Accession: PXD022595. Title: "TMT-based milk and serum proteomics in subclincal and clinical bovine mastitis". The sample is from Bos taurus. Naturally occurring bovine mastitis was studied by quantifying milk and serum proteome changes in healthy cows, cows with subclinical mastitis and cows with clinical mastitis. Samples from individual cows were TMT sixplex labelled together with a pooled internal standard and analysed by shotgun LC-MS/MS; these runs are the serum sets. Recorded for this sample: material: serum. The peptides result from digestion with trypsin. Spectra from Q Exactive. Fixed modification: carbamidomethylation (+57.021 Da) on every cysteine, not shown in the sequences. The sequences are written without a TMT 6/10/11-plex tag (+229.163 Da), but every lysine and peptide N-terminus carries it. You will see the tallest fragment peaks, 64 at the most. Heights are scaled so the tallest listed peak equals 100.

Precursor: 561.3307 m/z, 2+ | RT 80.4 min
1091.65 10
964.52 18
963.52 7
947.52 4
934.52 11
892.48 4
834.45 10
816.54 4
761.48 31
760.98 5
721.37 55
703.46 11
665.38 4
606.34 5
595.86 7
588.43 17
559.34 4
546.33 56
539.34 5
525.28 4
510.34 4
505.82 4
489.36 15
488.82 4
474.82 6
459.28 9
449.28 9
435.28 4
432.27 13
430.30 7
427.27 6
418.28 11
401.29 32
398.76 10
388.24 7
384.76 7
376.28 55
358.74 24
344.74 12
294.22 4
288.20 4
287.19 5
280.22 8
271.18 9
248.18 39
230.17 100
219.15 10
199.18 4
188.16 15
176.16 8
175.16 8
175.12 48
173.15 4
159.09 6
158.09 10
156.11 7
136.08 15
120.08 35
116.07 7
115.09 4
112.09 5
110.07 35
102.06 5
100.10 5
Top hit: GTAFDILR
Confidence: 0.99
Monoisotopic mass: 1120.6443 Da; Precursor mass error: +2.2 ppm; Share of listed intensity explained: 37%; Bonds covered: 7 of 7; From protein: Serglycin (SRGN, A0AAF6DMB7); Organism: Bos taurus; Observed mass: 1120.647 Da; Order taken from the database: none
Peak assignments: 112.09 (imm R-NH3) | 120.08 (imm F) | 158.09 (y1-NH3) | 175.12 (y1) | 230.17 (tag ion) | 271.18 (y2-NH3) | 287.19 (b1) | 288.20 (y2) | 388.24 (b2) | 401.29 (y3) | 459.28 (b3) | 606.34 (b4) | 721.37 (b5) | 834.45 (b6)
Likely also present: KEFLDVIK (3+), giving 376.28 (y1) | 588.43 (y3) | 703.46 (y4) | 816.54 (y5) | 1091.65 (b5)